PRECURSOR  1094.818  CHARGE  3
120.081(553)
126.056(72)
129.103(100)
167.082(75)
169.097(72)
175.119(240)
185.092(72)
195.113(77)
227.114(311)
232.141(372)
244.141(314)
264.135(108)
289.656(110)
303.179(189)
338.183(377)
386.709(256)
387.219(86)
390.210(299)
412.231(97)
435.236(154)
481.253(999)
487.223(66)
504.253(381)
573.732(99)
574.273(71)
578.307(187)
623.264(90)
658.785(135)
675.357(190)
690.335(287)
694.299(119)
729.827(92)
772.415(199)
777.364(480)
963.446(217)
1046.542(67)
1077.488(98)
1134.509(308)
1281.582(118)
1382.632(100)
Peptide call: SRPAS[Phospho]PPPPPTFSTNGGGDTFGNWSWNSAGR
Certainty: very high
Alternative assignments: none
Molecular formula: C141H201N42O48P
Matched intensity: 86%
Protein: HSF-type DNA-binding domain-containing protein (hsf-2, Q7RV23)
Species: Neurospora crassa
Marked peaks: y1 = 175.119 | y2 = 232.141 | y3 = 303.179 | y4 = 390.210 | y5 = 504.253 | y6 = 690.335 | y7 = 777.364 | y8 = 963.446 | y9 = 1077.488 | y10 = 1134.509 | y11 = 1281.582 | y12 = 1382.632 | b2 = 244.141 | b4 = 412.231 | y5-NH3 = 487.223 | b2-NH3 = 227.114 | b5-H3PO4 = 481.253 | b6-H3PO4 = 578.307 | b6-H3PO4++ = 289.656 | b7-H3PO4 = 675.357 | b7-H3PO4++ = 338.183 | b8-H3PO4 = 772.415 | b8-H3PO4++ = 386.709 | b9-H3PO4++ = 435.236 | b11-H2O++ = 574.273 | PA internal = 169.097 | PP internal = 195.113 | immonium F = 120.081

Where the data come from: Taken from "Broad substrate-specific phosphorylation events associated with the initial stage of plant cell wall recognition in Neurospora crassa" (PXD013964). The sample analysed here came from Neurospora crassa. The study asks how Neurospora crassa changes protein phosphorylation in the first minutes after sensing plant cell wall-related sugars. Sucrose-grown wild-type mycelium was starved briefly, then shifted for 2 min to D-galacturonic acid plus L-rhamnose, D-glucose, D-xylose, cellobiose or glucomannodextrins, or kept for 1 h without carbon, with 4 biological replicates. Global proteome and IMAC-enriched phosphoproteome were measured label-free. Recorded for this sample: strain: FGSC 2489; genotype: wild type; medium: Vogel's salts, pre-grown on 2% sucrose; treatment: D-glucose; dose: 2 mM; time: 2 minute; extract: IMAC phosphopeptide enrichment. The protein sample was treated with trypsin for digestion. The instrument used was Q Exactive.